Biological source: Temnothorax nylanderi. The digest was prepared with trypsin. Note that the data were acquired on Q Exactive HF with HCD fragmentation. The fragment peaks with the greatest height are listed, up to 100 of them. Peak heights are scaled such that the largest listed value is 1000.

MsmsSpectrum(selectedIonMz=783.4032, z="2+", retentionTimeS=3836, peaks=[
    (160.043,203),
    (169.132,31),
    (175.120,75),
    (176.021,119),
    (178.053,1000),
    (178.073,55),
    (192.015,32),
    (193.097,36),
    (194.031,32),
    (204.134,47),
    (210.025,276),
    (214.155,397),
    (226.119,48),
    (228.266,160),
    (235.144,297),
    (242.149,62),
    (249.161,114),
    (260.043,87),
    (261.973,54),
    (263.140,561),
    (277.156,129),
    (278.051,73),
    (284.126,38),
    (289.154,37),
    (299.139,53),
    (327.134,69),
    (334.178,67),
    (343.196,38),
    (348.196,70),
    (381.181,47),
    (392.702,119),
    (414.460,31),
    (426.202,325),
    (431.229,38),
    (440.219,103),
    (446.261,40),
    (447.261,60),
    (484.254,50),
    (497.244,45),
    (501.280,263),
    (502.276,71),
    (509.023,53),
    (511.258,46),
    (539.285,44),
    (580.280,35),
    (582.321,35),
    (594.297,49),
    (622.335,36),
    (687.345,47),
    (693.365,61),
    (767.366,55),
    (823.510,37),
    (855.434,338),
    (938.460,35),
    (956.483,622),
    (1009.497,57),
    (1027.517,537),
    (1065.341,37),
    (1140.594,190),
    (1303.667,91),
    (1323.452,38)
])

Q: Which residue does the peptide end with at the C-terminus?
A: R = arginine.

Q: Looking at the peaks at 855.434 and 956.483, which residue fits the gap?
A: With a residue mass of 101.048, threonine (T) matches the gap of 101.049.

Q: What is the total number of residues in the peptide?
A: 14 amino acid residues.

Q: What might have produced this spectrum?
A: VYYLATAPGEPTQR
Probability: 99%

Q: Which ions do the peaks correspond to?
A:
y1+: 175.120
int(APG): 226.119
a2+: 235.144
int(YL-CO): 249.161
b2+: 263.140
int(YL): 277.156
int(PGE): 284.126
int(YY-CO): 299.139
int(YY): 327.134
int(PGEP): 381.181
y7++: 392.702
b3+: 426.202
int(YYL): 440.219
y4-NH3+: 484.254
y4+: 501.280
int(YYLA): 511.258
b4+: 539.285
y6+: 687.345
b6-H2O+: 693.365
y7-NH3+: 767.366
y8+: 855.434
y9+: 956.483
y10+: 1027.517
y11+: 1140.594
y12+: 1303.667

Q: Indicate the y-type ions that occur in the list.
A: y1, y4, y6, y7, y8, y9, y10, y11 and y12.

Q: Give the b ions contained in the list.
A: b2, b3 and b4.